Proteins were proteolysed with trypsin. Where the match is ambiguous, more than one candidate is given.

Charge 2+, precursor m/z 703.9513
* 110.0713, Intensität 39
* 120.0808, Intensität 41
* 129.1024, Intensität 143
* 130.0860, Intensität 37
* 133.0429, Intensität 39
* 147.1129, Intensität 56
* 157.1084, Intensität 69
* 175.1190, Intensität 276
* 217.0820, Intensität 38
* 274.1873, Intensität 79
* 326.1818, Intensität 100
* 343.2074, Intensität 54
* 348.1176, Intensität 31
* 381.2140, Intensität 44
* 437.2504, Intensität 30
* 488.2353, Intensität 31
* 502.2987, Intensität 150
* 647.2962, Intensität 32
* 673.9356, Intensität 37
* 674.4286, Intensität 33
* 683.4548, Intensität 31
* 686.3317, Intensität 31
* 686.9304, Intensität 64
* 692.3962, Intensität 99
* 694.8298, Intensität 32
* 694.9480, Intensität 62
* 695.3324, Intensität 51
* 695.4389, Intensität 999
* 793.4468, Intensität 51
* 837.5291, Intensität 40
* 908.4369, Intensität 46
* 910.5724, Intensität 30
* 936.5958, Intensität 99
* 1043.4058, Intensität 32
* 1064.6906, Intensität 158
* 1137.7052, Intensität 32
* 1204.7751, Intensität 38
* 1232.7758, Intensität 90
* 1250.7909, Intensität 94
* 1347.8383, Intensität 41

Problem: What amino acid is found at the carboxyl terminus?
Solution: Arginine, symbol R.

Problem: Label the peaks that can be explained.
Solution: y1 175.1190 | y3 343.2074 | y6 683.4548 | y8 910.5724 | y10 1137.7052 | y11 1250.7909 | b7 837.5291 | b8 936.5958 | b9 1064.6906 | b11 1232.7758 | y1-H2O 157.1084 | y3-NH3 326.1818 | prec-H2O²⁺ 694.9480 | prec-NH3²⁺ 695.4389

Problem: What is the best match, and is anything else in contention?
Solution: RLQVNILVKPAR (confidence 99%)

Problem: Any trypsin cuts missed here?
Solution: 1, on the C-terminal side of R1.

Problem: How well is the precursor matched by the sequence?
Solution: The theoretical value, m/z 703.9514, yields a relative error of -0.1 ppm.

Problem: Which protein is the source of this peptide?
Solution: Platelet glycoprotein 4 (Cd36, Q08857), residues 386 to 397.